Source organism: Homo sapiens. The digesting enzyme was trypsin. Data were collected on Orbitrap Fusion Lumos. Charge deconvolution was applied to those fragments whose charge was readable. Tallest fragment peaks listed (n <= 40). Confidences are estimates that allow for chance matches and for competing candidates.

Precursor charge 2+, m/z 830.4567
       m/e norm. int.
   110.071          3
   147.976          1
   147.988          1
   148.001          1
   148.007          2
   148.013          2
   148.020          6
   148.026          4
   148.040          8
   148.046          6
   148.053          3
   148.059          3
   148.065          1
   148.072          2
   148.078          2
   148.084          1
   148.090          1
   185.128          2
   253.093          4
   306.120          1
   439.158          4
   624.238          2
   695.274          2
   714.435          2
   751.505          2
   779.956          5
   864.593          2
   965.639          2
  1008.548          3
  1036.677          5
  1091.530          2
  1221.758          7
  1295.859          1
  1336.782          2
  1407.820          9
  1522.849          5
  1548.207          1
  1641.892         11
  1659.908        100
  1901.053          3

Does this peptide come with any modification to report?
Yes, a heavy SILAC label on R15.

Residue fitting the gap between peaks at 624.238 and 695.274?
Subtraction gives 71.036, which matches the residue mass of alanine (A) (71.037).

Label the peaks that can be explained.
185.128 is y(1) +R(+10); 751.505 is y(6); 864.593 is y(7) +L; 965.639 is y(8) +T; 1036.677 is y(9) +A; 1221.758 is y(11) +GQ; 1336.782 is y(12) +D; 1407.820 is y(13) +A; 1522.849 is y(14) +D; 253.093 is b(2) +HD; 439.158 is b(4) +AD; 624.238 is b(6) +GQ; 695.274 is b(7) +A; 306.120 is b(3)-18; 1659.908 is p; 110.071 is immonium H

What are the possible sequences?
HDADGQATLLNLLLR(+10)
Conf.: almost certain, 99%

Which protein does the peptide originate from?
26S proteasome non-ATPase regulatory subunit 3 (PSMD3, O43242), residues 242 to 256.